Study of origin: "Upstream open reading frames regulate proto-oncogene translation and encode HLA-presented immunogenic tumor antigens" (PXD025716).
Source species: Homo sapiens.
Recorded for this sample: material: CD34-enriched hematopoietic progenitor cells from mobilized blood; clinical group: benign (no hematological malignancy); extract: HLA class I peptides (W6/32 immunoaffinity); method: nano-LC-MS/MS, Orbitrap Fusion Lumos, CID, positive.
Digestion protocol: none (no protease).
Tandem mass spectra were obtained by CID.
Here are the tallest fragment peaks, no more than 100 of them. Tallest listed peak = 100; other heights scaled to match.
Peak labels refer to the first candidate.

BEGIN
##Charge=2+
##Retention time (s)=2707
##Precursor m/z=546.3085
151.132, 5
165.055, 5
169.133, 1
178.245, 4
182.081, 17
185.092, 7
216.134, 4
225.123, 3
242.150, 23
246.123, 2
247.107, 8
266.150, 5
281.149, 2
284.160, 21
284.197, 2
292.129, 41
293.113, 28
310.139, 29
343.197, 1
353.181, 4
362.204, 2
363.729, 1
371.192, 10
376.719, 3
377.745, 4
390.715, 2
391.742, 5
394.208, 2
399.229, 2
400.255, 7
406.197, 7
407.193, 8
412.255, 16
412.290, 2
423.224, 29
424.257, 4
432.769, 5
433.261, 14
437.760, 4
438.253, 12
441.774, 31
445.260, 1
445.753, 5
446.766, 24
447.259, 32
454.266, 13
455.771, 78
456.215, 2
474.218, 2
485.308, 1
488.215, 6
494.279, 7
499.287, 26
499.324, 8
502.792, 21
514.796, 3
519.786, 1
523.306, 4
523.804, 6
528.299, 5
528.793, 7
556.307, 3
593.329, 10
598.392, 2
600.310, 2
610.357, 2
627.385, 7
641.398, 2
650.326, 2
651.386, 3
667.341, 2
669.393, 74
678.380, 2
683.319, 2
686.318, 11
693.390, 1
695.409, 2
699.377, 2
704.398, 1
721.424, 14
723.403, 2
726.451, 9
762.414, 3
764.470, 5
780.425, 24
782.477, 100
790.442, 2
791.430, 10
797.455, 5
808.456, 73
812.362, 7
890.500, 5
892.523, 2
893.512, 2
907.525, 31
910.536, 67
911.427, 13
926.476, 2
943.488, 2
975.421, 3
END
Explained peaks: 182.081: y1, 310.139: y2, 423.224: y3, 593.329: y5, 721.424: y6, 808.456: y7, 907.525: y8, 454.266: y8^2, 502.792: y9^2, 185.092: b2, 284.160: b3, 371.192: b4, 499.287: b5, 556.307: b6, 669.393: b7, 782.477: b8, 391.742: b8^2, 910.536: b9, 455.771: b9^2, 292.129: y2-H2O, 293.113: y2-NH3, 406.197: y3-NH3, 704.398: y6-NH3, 790.442: y7-H2O, 791.430: y7-NH3, 890.500: y8-NH3, 445.260: y8-H2O^2, 445.753: y8-NH3^2, 494.279: y9-NH3^2, 266.150: b3-H2O, 353.181: b4-H2O, 651.386: b7-H2O, 764.470: b8-H2O, 892.523: b9-H2O, 893.512: b9-NH3, 446.766: b9-H2O^2, 447.259: b9-NH3^2, 343.197: a4, 641.398: a7, 216.134: int SK, 242.150: int LQ, 284.197: int GIL, 412.255: int PVSK, 412.290: int KGIL
Candidate: SPVSKGILQY
Certainty: 0.99
Elemental formula: C50H82N12O15
Precursor mass error: +0.2 ppm
Explained intensity: 75%
Cleavages seen: 9 of 9
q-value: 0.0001
Protein: Ribonucleoside-diphosphate reductase large subunit (RRM1, P23921)
Location: 559-568
Organism: Homo sapiens
Stretches of unproven order: none